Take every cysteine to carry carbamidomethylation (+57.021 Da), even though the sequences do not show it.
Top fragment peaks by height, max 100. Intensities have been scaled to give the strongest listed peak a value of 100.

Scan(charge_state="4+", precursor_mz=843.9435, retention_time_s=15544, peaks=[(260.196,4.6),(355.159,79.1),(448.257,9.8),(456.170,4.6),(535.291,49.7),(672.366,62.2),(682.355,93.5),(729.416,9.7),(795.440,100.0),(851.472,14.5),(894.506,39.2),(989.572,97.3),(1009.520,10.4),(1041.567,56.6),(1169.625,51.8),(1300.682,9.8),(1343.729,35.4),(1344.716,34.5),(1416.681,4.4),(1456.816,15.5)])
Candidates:
1. LATISGHPLVPAADLIEATSDMGAFVLFSGMLK	0.90
Mods: none
Matched intensity: 90%
From protein: Aspartate ammonia-lyase (aspA, Q88C45)
Position in protein: 259-291
Organism: Pseudomonas putida
Measured neutral mass: 3371.745 Da
Peak identities: y2 at 260.196; y4 at 448.257; y5 at 535.291; y6 at 682.355; y7 at 795.440; y8 at 894.506; y9 at 1041.567; y11 at 1169.625; y12 at 1300.682; b10 at 989.572; b14 at 1343.729; b14++ at 672.366; b15 at 1456.816; int. PAAD at 355.159

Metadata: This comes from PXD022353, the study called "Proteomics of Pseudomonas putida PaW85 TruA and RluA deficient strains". The sample under study is from Pseudomonas putida KT2440. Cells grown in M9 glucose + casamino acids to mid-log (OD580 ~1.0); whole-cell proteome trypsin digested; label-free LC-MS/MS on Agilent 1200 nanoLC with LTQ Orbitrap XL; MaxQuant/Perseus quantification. Recorded for this sample: strain: PaW85 (KT2440 isogenic); material: whole cells; genotype: wild type; medium: M9 glucose + casamino acids; time: mid-log phase. The protease used was trypsin. The peptides were measured on LTQ Orbitrap XL.